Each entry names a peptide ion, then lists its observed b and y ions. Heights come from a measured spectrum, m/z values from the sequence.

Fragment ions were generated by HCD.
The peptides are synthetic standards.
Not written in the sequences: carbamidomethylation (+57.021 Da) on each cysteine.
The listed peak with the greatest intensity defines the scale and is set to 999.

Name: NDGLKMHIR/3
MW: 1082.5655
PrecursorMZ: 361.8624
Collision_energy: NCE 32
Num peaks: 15
175.12 548 y1
213.13 175 y3²⁺
230.08 60 b2
278.65 150 y4²⁺
287.10 16 b3
288.20 406 y2
342.70 254 y5²⁺
399.24 53 y6²⁺
425.26 756 y3
427.76 343 y7²⁺
485.27 114 y8²⁺
556.30 999 y4
684.40 331 y5
797.48 16 y6
854.50 11 y7

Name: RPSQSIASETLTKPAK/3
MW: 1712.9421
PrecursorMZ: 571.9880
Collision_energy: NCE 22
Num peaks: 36
147.11 270 y1
218.15 46 y2
254.16 100 b2
278.65 88 b5²⁺
315.20 517 y3
329.22 128 y6²⁺
335.19 224 b6²⁺
370.71 537 b7²⁺
379.74 672 y7²⁺
414.22 256 b8²⁺
443.30 261 y4
444.26 232 y8²⁺
469.25 67 b4
478.74 341 b9²⁺
487.78 543 y9²⁺
523.30 387 y10²⁺
529.27 859 b10²⁺
544.35 999 y5
556.28 422 b5
579.84 62 y11²⁺
585.81 175 b11²⁺
636.33 305 b12²⁺
657.43 651 y6
669.37 523 b6
740.40 592 b7
758.48 732 y7
779.43 129 y15²⁺
784.43 457 b15²⁺
827.44 169 b8
887.52 177 y8
956.48 364 b9
974.55 425 y9
1045.59 354 y10
1057.53 189 b10
1170.61 71 b11
1271.66 125 b12

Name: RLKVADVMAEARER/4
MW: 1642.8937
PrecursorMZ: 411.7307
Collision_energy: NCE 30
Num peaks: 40
175.12 187 y1
199.65 6 b3²⁺
230.63 6 y3²⁺
249.18 220 b4²⁺
266.15 687 y4²⁺
270.19 130 b2
284.70 95 b5²⁺
288.14 5 y7³⁺
304.16 44 y2
321.17 13 y8³⁺
330.67 34 y5²⁺
342.21 151 b6²⁺
366.19 346 y6²⁺
383.19 11 y10³⁺
391.75 63 b7²⁺
398.29 570 b3
416.21 4 y11³⁺
431.71 999 y7²⁺
457.27 16 b8²⁺
458.91 6 y12³⁺
481.25 916 y8²⁺
490.60 5 b13³⁺
492.79 11 b9²⁺
496.60 8 y13³⁺
497.36 112 b4
531.30 31 y4
538.76 891 y9²⁺
557.31 11 b10²⁺
568.39 60 b5
574.28 807 y10²⁺
623.81 83 y11²⁺
660.34 18 y5
683.42 88 b6
687.86 12 y12²⁺
731.38 25 y6
744.40 6 y13²⁺
782.49 15 b7
862.42 14 y7
913.53 4 b8
984.57 6 b9

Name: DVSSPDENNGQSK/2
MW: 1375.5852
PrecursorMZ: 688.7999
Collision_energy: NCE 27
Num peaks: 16
147.11 33 y1
215.10 496 b2
234.14 62 y2
302.13 139 b3
389.17 29 b4
419.22 37 y4
494.72 999 y9²⁺
533.27 32 y5
538.24 258 y10²⁺
581.75 163 y11²⁺
647.31 60 y6
776.35 69 y7
891.38 107 y8
988.43 894 y9
1075.47 180 y10
1162.50 421 y11

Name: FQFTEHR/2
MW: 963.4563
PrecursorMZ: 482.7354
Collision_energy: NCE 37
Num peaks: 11
175.12 495 y1
271.64 39 y4²⁺
276.13 246 b2
312.18 639 y2
345.17 12 y5²⁺
423.20 42 b3
441.22 127 y3
524.25 26 b4
542.27 411 y4
689.34 999 y5
817.40 124 y6

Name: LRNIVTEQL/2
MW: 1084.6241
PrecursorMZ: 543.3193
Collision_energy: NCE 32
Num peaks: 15
132.10 211 y1
249.16 24 b4²⁺
260.16 180 y2
270.19 51 b2
298.70 17 b5²⁺
349.22 57 b6²⁺
384.24 76 b3
389.20 17 y3
413.74 35 b7²⁺
490.25 21 y4
497.32 338 b4
596.39 999 b5
697.44 483 b6
826.48 910 b7
954.54 292 b8

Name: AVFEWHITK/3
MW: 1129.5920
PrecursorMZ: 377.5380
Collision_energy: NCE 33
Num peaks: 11
147.11 901 y1
171.11 529 b2
248.16 772 y2
249.66 111 y4²⁺
342.70 100 y5²⁺
361.24 771 y3
480.75 94 y7²⁺
498.30 916 y4
684.38 999 y5
813.43 494 y6
960.49 78 y7

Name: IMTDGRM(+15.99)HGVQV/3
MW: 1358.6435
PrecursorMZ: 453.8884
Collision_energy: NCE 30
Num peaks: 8
118.09 694 y1
245.13 312 b2
246.14 310 y2
450.23 270 y8²⁺
507.74 138 y9²⁺
508.23 367 b9²⁺
621.79 181 b11²⁺
623.79 999 y11²⁺

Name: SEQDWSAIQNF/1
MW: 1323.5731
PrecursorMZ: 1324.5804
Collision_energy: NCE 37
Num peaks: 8
166.09 267 y1
217.08 880 b2
280.13 92 y2
345.14 619 b3
460.17 999 b4
646.25 207 b5
733.28 100 b6
804.32 131 b7

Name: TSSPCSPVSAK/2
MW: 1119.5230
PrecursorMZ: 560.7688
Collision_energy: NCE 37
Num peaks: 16
147.11 129 y1
189.09 147 b2
218.15 83 y2
251.16 4 y5²⁺
276.12 6 b3
305.18 258 y3
374.69 28 y7²⁺
404.25 26 y4
423.21 999 y8²⁺
466.73 69 y9²⁺
501.30 488 y5
588.34 565 y6
748.37 531 y7
845.42 669 y8
932.45 190 y9
1019.48 32 y10

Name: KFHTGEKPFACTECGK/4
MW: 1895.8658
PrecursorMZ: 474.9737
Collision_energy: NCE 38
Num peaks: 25
147.11 314 y1
204.13 455 y2
207.12 36 b3²⁺
276.17 59 b2
350.67 34 b6²⁺
364.16 999 y3
377.65 28 y6²⁺
381.87 39 b10³⁺
413.23 155 b3
414.72 36 b7²⁺
463.25 41 b8²⁺
493.21 397 y4
514.28 49 b4
535.23 108 y9²⁺
536.78 30 b9²⁺
571.30 38 b5
572.30 62 b10²⁺
594.26 478 y5
599.27 46 y10²⁺
700.34 149 b6
754.29 283 y6
825.32 185 y7
828.44 38 b7
972.39 72 y8
1069.44 138 y9

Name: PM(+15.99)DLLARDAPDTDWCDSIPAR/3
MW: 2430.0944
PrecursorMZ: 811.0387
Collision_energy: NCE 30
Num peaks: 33
175.12 366 y1
245.10 421 b2
246.16 57 y2
343.21 903 y3
360.12 316 b3
456.29 117 y4
464.73 157 b8²⁺
473.21 210 b4
500.25 91 b9²⁺
502.73 75 y8²⁺
543.32 772 y5
586.29 133 b5
606.29 214 b11²⁺
656.81 67 b12²⁺
657.33 137 b6
658.35 777 y6
714.33 494 b13²⁺
716.81 126 y12²⁺
818.38 999 y7
887.89 116 y15²⁺
923.41 254 y16²⁺
928.46 92 b8
979.95 323 y17²⁺
999.49 333 b9
1004.46 473 y8
1036.50 249 y18²⁺
1094.01 672 y19²⁺
1119.49 251 y9
1167.53 245 y20²⁺
1220.54 211 y10
1335.56 92 y11
1427.65 166 b13
1503.65 78 y13

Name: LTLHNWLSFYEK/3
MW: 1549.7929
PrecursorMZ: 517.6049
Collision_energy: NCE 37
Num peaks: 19
147.11 560 y1
215.14 225 b2
276.16 477 y2
290.17 52 b5²⁺
293.65 16 y4²⁺
383.21 41 b6²⁺
439.22 772 y3
465.28 121 b4
579.32 280 b5
586.29 333 y4
612.30 274 y9²⁺
668.84 34 y10²⁺
673.32 999 y5
719.36 31 y11²⁺
765.40 265 b6
786.40 279 y6
972.48 155 y7
1086.53 281 y8
1223.58 39 y9